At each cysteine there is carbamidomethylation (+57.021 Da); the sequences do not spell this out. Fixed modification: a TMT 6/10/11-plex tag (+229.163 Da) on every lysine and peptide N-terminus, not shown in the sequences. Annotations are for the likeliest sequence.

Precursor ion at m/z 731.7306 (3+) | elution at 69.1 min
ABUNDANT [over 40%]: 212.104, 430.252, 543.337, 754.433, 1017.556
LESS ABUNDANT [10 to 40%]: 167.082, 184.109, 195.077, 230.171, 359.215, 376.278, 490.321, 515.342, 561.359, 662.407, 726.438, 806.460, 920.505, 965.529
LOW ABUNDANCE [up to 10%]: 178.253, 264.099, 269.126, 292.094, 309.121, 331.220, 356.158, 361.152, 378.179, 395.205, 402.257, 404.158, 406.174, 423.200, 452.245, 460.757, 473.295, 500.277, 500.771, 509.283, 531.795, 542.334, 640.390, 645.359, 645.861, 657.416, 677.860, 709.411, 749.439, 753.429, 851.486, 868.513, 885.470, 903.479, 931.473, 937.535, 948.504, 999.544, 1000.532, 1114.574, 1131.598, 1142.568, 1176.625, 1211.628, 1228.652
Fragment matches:
| m/z | ion |
|---|---|
| 376.278 | y1 +K |
| 490.321 | y2 +N |
| 561.359 | y3 +A |
| 662.407 | y4 +T |
| 749.439 | y5 +S |
| 806.460 | y6 +G |
| 920.505 | y7 +N |
| 460.757 | y7++ |
| 1017.556 | y8 +P |
| 509.283 | y8++ |
| 1131.598 | y9 +N |
| 1228.652 | y10 +P |
| 359.215 | b1 +E |
| 430.252 | b2 +A |
| 543.337 | b3 +L |
| 640.390 | b4 +P |
| 754.433 | b5 +N |
| 851.486 | b6 +P |
| 965.529 | b7 +N |
| 1176.625 | b9 +PN |
| 473.295 | y2-NH3 |
| 903.479 | y7-NH3 |
| 452.245 | y7-NH3++ |
| 999.544 | y8-H2O |
| 1000.532 | y8-NH3 |
| 500.277 | y8-H2O++ |
| 500.771 | y8-NH3++ |
| 1114.574 | y9-NH3 |
| 1211.628 | y10-NH3 |
| 948.504 | b7-NH3 |
| 331.220 | a1 |
| 402.257 | a2 |
| 515.342 | a3 |
| 726.438 | a5 |
| 937.535 | a7 |
| 184.109 | int(PN-CO) |
| 212.104 | int(PN) |
| 269.126 | int(PNG) |
| 356.158 | int(PNGS) |
| 423.200 | int(PNPN) |
| 230.171 | cleaved tag |
Possible identities:
  EALPNPNPNPNGSTANK (near certain, 99%)
Elemental formula: C88[13C]8H155N25[15N]2O31 | Matched intensity: 85% | Bonds covered: 16 of 16 | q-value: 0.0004 | Protein match: Polyribonucleotide nucleotidyltransferase (pnp, B8FR00) | Residues: 702-718 | Precursor neutral mass: 2192.170 Da | Stretches of unproven order: none

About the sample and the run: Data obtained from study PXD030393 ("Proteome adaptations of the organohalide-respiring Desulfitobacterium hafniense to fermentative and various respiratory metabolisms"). Sample source (organism): Desulfitobacterium hafniense DCB-2. Sample conditions: strain: DCB-2; material: cells; extract: OFF-Gel peptide fraction; fraction: 04. Cleaved with trypsin. The instrument was Orbitrap Fusion Lumos, and the fragmentation method was HCD.